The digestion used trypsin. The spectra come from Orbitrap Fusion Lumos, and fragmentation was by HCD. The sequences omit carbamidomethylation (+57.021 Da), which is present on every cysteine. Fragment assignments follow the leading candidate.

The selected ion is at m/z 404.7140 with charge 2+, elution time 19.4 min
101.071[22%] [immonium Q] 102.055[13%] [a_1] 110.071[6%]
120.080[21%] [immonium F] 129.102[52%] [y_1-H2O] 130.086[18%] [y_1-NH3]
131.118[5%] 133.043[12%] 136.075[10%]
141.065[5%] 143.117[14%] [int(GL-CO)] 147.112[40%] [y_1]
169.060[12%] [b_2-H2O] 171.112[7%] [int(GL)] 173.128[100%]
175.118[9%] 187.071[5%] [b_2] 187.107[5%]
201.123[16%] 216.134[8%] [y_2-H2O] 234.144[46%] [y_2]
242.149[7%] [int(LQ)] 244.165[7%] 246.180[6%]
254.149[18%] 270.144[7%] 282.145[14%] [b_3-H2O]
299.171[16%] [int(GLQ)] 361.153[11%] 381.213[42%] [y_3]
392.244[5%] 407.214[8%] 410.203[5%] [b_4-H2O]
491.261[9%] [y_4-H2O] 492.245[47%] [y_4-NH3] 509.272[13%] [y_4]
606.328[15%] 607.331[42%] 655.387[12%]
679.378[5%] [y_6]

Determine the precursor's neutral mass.
Multiplying (m/z − 1.00728) by 2 gives a neutral mass of 807.413 Da.

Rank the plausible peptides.
1. EGLQFSK (confidence 0.99)